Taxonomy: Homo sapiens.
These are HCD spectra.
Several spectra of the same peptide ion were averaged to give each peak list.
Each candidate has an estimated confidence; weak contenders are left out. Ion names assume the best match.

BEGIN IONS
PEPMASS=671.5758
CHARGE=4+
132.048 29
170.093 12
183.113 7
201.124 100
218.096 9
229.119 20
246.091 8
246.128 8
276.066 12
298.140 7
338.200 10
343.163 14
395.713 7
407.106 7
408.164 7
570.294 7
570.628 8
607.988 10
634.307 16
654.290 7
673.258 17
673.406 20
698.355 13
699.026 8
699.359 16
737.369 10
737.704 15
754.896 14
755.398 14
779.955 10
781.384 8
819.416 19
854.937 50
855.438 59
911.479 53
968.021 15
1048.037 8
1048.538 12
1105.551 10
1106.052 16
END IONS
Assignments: 338.200: y6++ | 395.713: y7++ | 634.307: y11++ | 698.355: y12++ | 754.896: y13++ | 819.416: y14++ | 854.937: y15++ | 570.294: y15+++ | 911.479: y16++ | 607.988: y16+++ | 968.021: y17++ | 1048.037: y18++ | 699.026: y18+++ | 1105.551: y19++ | 737.369: y19+++ | 229.119: b2 | 343.163: b3 | 201.124: a2 | 218.096: NM-CO internal | 246.091: NM internal | 276.066: DC(+57.02) internal | 407.106: MDC(+57.02) internal | 570.628: y15+++ isotope | 699.359: y18+++ isotope | 737.704: y19+++ isotope | 755.398: y13++ isotope | 855.438: y15++ isotope | 1048.538: y18++ isotope | 1106.052: y19++ isotope
Ranking:
1) DLNMDC(+57.02)IIAEIKAQYDDVASRSR 99%
PTMs: carbamidomethylation on C6; Molecular formula: C111H183N33O40S2; Cleavages seen: 13 of 22; Protein match: Keratin, type II cuticular Hb5 (KRT85, P78386); Residues: 285-307; Species: Homo sapiens